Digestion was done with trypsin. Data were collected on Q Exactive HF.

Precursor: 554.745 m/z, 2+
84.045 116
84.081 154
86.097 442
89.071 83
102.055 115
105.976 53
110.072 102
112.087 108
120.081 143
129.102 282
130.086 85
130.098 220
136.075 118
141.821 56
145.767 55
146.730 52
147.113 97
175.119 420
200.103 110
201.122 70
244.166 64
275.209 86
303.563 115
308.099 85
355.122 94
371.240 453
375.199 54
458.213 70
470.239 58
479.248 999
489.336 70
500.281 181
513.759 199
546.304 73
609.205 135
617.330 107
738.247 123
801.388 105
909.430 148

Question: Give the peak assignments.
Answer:
y7++: 479.248
y3+: 371.240
y1+: 175.119
y4+: 500.281
b4+: 609.205
b5+: 738.247
imm. E-H2O: 84.045
imm. E: 102.055
imm. R-NH3: 112.087
y6+: 801.388
b2+: 308.099
internal RWD: 458.213
y7-H2O++: 470.239

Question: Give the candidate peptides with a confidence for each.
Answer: C[+47.9847]RWDEPVR
Estimated probability: 90%